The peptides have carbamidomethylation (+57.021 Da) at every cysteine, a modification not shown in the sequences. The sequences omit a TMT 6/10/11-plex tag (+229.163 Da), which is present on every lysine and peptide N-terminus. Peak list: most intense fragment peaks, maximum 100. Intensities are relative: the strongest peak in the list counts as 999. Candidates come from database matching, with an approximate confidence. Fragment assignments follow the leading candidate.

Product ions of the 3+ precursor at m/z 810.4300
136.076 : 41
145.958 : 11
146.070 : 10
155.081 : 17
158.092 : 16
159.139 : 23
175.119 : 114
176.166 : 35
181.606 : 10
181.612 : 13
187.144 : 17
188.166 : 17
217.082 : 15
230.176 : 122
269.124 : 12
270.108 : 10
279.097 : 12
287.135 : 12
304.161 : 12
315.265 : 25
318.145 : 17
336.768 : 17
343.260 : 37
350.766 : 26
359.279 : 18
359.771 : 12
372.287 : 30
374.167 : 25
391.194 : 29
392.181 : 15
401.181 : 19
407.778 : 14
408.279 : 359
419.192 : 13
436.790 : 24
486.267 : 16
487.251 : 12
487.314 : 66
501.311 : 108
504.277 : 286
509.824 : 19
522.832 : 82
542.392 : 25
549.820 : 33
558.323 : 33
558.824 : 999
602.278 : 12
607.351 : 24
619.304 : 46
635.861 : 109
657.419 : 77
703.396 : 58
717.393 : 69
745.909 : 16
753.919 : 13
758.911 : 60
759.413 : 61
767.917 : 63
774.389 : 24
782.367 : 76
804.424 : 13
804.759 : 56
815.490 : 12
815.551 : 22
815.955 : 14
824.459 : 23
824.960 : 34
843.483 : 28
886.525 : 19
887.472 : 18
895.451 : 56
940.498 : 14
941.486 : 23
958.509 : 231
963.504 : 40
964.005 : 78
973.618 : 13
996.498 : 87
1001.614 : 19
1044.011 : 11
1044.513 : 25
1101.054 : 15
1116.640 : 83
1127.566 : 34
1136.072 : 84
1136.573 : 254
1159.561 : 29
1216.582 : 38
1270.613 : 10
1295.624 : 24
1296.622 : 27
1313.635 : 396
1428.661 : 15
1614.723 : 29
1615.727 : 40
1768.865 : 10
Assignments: 175.119 is y1; 304.161 is y2; 391.194 is y3; 504.277 is y4; 619.304 is y5; 782.367 is y6; 895.451 is y7; 996.498 is y8; 1159.561 is y9; 1216.582 is y10; 1313.635 is y11; 1428.661 is y12; 1614.723 is y14; 1044.011 is y16 2+; 343.260 is b1; 350.766 is b2 2+; 815.551 is b3; 408.279 is b3 2+; 436.790 is b4 2+; 1001.614 is b5; 501.311 is b5 2+; 1116.640 is b6; 558.824 is b6 2+; 607.351 is b7 2+; 635.861 is b8 2+; 717.393 is b9 2+; 767.917 is b10 2+; 824.459 is b11 2+; 963.504 is b13 2+; 158.092 is y1-NH3; 287.135 is y2-NH3; 374.167 is y3-NH3; 486.267 is y4-H2O; 487.251 is y4-NH3; 602.278 is y5-NH3; 1295.624 is y11-H2O; 1296.622 is y11-NH3; 549.820 is b6-H2O 2+; 758.911 is b10-H2O 2+; 759.413 is b10-NH3 2+; 815.955 is b11-NH3 2+; 315.265 is a1; 973.618 is a5; 804.424 is prec-H2O 3+; 804.759 is prec-NH3 3+; 155.081 is int(PG); 217.082 is int(SE); 270.108 is int(DPG); 279.097 is int(YD); 318.145 is int(PGY); 392.181 is int(LYD); 419.192 is int(PGYT); 136.076 is imm(Y); 824.960 is b11 2+ iso1; 964.005 is b13 2+ iso1; 1044.513 is y16 2+ iso1; 1615.727 is y14 iso1
Candidates, best first:
1. LKDGEDPGYTLYDLSER	0.99
Modified residues: only the fixed ones | Calculated monoisotopic mass: 2428.2528 Da | Share of listed intensity explained: 72% | Bond coverage: 16 of 16 | Precursor neutral mass: 2428.268 Da

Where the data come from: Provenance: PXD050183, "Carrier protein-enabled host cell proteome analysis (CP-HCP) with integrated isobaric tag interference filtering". The sample is from Escherichia coli. Sample details: strain: DH5-alpha; material: cell lysate digest; medium: LB broth. Enzyme: trypsin. Instrument used: Orbitrap Fusion. Fragmentation used: HCD.